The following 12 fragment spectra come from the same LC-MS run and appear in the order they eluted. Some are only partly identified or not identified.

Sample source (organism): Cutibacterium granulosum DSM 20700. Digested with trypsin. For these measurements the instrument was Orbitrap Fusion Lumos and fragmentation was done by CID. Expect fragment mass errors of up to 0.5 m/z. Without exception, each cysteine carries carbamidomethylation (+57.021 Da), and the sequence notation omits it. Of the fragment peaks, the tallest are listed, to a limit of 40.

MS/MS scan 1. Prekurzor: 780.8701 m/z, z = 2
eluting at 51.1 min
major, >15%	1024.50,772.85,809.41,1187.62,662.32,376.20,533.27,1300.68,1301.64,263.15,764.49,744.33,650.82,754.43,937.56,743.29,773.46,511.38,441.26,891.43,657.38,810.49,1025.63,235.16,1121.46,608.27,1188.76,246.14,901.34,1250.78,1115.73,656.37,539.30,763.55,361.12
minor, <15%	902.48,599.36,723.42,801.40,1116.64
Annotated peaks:
- 599.36: y5
- 656.37: y6
- 743.29: y7
- 441.26: b4
- 772.85: precursor-NH3 2+
First choice: (+42.01)-GVIEETFSGHEASR
Probability correct: 0.90
Lower-ranked matches: -
Chemical formula: C66H101N19O25
Backbone bonds with an ion: 4 of 13

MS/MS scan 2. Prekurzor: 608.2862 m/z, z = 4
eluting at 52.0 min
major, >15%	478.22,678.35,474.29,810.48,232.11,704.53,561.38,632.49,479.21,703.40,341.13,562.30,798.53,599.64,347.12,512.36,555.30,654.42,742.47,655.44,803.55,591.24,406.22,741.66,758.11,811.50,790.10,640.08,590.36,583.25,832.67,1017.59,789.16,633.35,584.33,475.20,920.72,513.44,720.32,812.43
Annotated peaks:
- 232.11: y2
- 347.12: y3
- 478.22: y4
- 591.24: y5
- 678.35: y6
- 758.11: y21 3+
- 920.72: b18 2+
- 341.13: b4-H2O
- 479.21: y4 M+1
First choice: TGTVSFTVDGVHPHDAMSIMDGR
Probability correct: 0.90
Lower-ranked matches: -
Chemical formula: C102H160N30O35S2
Backbone bonds with an ion: 6 of 22

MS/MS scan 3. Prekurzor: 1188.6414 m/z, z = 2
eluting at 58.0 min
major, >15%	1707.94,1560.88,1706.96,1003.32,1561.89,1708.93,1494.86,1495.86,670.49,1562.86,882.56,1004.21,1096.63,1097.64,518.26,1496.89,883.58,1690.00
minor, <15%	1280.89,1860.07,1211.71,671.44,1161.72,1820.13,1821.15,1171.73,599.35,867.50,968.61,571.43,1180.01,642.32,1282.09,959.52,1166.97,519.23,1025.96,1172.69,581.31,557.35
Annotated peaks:
- 518.26: y4
- 867.50: y7
- 968.61: y8
- 1096.63: y9
- 1211.71: y10
- 1494.86: y13
- 1706.96: y15
- 1820.13: y16
- 1025.96: y18 2+
- 557.35: b5
- 670.49: b6
- 882.56: b8
- 1280.89: b12
- 1690.00: y15-NH3
- 1180.01: precursor-H2O 2+
- 519.23: y4 M+1
- 671.44: b6 M+1
- 1282.09: b12 M+1
- 1495.86: y13 M+1
- 1707.94: y15 M+1
- 1821.15: y16 M+1
First choice: VKVTEIPDGLLDKTAYDELTR
Probability correct: 0.90
Lower-ranked matches: -
Chemical formula: C105H174N26O36
Backbone bonds with an ion: 9 of 20

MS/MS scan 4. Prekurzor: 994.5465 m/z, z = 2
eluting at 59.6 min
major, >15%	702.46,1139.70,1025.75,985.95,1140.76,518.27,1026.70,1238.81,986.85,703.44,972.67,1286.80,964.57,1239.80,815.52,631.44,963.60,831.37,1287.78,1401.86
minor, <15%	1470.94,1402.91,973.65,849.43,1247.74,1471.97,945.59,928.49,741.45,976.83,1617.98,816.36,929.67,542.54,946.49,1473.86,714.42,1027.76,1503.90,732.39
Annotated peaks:
- 518.27: y4
- 631.44: y5
- 702.46: y6
- 815.52: y7
- 928.49: y8
- 1025.75: y9
- 1139.70: y10
- 1238.81: y11
- 1401.86: y12
- 1617.98: y14
- 849.43: b7
- 963.60: b8
- 1286.80: b11
- 1470.94: b13
- 732.39: b6-H2O
- 831.37: b7-H2O
- 945.59: b8-H2O
- 985.95: precursor-H2O 2+
- 703.44: y6 M+1
- 816.36: y7 M+1
- 1026.70: y9 M+1
- 1140.76: y10 M+1
- 1239.80: y11 M+1
- 1287.78: b11 M+1
- 1402.91: y12 M+1
- 1471.97: b13 M+1
First choice: EKLDTYVNPLIAISQQR
Probability correct: 0.99
Lower-ranked matches: -
Chemical formula: C88H146N24O28
Backbone bonds with an ion: 10 of 16

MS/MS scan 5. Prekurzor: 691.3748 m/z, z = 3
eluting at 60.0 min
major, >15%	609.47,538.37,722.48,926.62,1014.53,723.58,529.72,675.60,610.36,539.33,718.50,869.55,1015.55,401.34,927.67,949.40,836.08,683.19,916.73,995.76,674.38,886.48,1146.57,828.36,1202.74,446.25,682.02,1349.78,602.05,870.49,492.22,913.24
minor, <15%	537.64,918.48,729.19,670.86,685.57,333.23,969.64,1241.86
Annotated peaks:
- 401.34: y3
- 538.37: y4
- 609.47: y5
- 722.48: y6
- 869.55: y7
- 926.62: y8
- 529.72: y9 2+
- 1014.53: b10
- 1202.74: b12
- 602.05: b12 2+
- 1349.78: b13
- 675.60: b13 2+
- 836.08: b16 2+
- 870.49: y7 M+1
- 927.67: y8 M+1
- 1015.55: b10 M+1
First choice: ATIRPATSTDMGFLAHLLR at M+1
Probability correct: 0.90
Lower-ranked matches: -
Chemical formula: C91H151N27O26S
Backbone bonds with an ion: 7 of 18

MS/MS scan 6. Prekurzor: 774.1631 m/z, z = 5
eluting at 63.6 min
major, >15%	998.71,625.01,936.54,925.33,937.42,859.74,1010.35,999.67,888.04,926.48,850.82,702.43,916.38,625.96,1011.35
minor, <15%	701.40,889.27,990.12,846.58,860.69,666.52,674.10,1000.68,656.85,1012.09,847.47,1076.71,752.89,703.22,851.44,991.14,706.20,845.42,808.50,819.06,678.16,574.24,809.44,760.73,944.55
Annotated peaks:
- 888.04: y16 2+
- 936.54: y17 2+
- 625.01: y17 3+
- 1010.35: y18 2+
- 859.74: b16 2+
- 925.33: b17 2+
- 998.71: b18 2+
- 701.40: y7-NH3
First choice: GGLFHTSGHLPYYADTMFPPMLADEERDAEGNVTK
Probability correct: 0.60
Lower-ranked matches: another sequence or form - 0.40

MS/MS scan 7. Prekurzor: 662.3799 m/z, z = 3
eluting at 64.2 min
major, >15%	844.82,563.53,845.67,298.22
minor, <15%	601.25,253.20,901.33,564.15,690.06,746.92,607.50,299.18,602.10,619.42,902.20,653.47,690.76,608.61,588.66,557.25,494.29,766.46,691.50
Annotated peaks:
- 619.42: y5
- 766.46: y6
- 690.06: y11 2+
- 844.82: y14 2+
- 563.53: y14 3+
- 901.33: y15 2+
- 298.22: b3
- 607.50: b6
- 608.61: b6 M+1
First choice: ALIPVLPTREEFPYAIR
Probability correct: 0.90
Lower-ranked matches: -
Chemical formula: C94H149N23O24
Backbone bonds with an ion: 5 of 16

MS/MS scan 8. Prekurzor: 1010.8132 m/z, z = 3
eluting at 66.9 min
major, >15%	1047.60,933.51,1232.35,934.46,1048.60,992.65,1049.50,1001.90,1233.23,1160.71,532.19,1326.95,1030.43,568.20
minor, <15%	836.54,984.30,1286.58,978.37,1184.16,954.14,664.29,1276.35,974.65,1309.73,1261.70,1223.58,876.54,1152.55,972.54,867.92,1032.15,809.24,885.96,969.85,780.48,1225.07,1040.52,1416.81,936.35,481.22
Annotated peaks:
- 664.29: y5
- 836.54: y7
- 933.51: y8
- 1047.60: y9
- 1160.71: y10
- 1261.70: y11
- 1232.35: y21 2+
- 481.22: b4
- 568.20: b5
- 972.54: b8
- 936.35: b16 2+
- 992.65: b17 2+
- 876.54: b15-H2O 2+
- 1040.52: b18-H2O 2+
- 1030.43: y18 2+ or y9-NH3
- 934.46: y8 M+1
- 1048.60: y9 M+1
First choice: MTFTSPCFPDDKLTQTINPGDELQFK
Probability correct: 0.90
Lower-ranked matches: -
Chemical formula: C134H204N32O44S2
Backbone bonds with an ion: 9 of 25

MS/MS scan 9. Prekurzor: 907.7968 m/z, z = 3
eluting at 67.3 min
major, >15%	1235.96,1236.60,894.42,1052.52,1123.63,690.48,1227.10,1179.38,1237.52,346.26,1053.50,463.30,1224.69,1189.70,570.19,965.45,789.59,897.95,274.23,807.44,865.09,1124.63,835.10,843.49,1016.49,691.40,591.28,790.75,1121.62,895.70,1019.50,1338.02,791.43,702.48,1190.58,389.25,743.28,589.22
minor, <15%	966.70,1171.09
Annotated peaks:
- 274.23: y2
- 389.25: y3
- 589.22: y5
- 807.44: y7
- 894.42: y8
- 965.45: y9
- 1052.52: y10
- 1123.63: y11
- 1236.60: y12
- 966.70: y19 2+
- 1179.38: y23 2+
- 1235.96: y24 2+
- 463.30: b4
- 591.28: b5
- 690.48: b6
- 789.59: b7
- 1019.50: b9
- 1189.70: b11
- 743.28: b14 2+
- 835.10: b16 2+
- 691.40: b6 M+1
- 1053.50: y10 M+1
- 1124.63: y11 M+1
- 1190.58: b11 M+1
- 1237.52: y12 M+1
First choice: HILVQVVDDVAGHTLASASSMEADVR at M+1
Probability correct: 0.90
Lower-ranked matches: -
Chemical formula: C115H190N34O40S
Backbone bonds with an ion: 17 of 25

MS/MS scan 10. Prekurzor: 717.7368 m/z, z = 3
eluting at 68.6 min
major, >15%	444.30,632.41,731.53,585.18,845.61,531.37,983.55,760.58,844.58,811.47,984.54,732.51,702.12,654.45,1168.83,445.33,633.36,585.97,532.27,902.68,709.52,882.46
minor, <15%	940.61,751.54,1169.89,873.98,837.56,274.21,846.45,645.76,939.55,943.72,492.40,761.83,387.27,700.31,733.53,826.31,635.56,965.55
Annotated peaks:
- 274.21: y2
- 387.27: y3
- 444.30: y4
- 531.37: y5
- 632.41: y6
- 731.53: y7
- 844.58: y8
- 943.72: y9
- 1168.83: y11
- 585.18: y11 2+
- 635.56: y12 2+
- 882.46: b8
- 983.55: b9
- 492.40: b9 2+
- 654.45: b12 2+
- 760.58: b14 2+
- 939.55: b18 2+
- 965.55: b9-H2O
- 702.12: b13-H2O 2+
- 751.54: b14-H2O 2+
- 845.61: b16-H2O 2+
- 873.98: b17-H2O 2+
- 445.33: y4 M+1
- 532.27: y5 M+1
- 633.36: y6 M+1
- 732.51: y7 M+1
- 984.54: b9 M+1
- 1169.89: y11 M+1
First choice: DHLLAQGFTPQVLVTSGLVR
Probability correct: 0.99
Lower-ranked matches: -
Chemical formula: C97H159N27O28
Backbone bonds with an ion: 10 of 19

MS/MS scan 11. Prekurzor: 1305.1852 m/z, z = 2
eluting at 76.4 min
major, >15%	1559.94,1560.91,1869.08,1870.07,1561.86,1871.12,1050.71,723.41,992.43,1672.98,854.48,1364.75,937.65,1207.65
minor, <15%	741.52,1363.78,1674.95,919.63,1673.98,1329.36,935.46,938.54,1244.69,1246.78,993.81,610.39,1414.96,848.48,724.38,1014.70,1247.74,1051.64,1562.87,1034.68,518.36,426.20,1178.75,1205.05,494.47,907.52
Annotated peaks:
- 992.43: y9
- 1178.75: y10
- 1363.78: y12
- 1559.94: y14
- 1672.98: y15
- 1869.08: y17
- 741.52: b7
- 937.65: b9
- 1050.71: b10
- 1246.78: b12
- 1674.95: b16
- 723.41: b7-H2O
- 919.63: b9-H2O
- 1414.96: b14-NH3
- 935.46: y8 or y17 2+
- 724.38: b7-H2O M+1
- 938.54: b9 M+1
- 1051.64: b10 M+1
- 1247.74: b12 M+1
- 1560.91: y14 M+1
- 1673.98: y15 M+1
- 1870.07: y17 M+1
First choice: LALSCPVPVIPVGQWGPQEVMGFK
Probability correct: 0.90
Lower-ranked matches: -
Chemical formula: C121H189N29O31S2
Backbone bonds with an ion: 7 of 23

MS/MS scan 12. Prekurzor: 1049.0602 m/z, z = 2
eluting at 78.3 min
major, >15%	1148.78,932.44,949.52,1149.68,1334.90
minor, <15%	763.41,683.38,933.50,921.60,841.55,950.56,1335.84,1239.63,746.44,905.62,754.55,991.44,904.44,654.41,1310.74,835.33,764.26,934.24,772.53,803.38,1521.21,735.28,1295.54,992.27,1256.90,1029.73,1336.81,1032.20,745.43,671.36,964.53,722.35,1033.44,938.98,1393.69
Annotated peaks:
- 683.38: y6
- 754.55: y7
- 841.55: y8
- 1148.78: y11
- 1334.90: y12
- 763.41: b6
- 949.52: b7
- 745.43: b6-H2O
- 746.44: b6-NH3
- 932.44: b7-NH3
- 1239.63: b10-NH3
- 921.60: a7
- 764.26: b6 M+1
- 933.50: b7-NH3 M+1
- 950.56: b7 M+1
- 1149.68: y11 M+1
- 1335.84: y12 M+1
First choice: MFLNAWWPPLSAPQVLAR
Probability correct: 0.90
Lower-ranked matches: -
Chemical formula: C101H149N25O22S
Backbone bonds with an ion: 5 of 17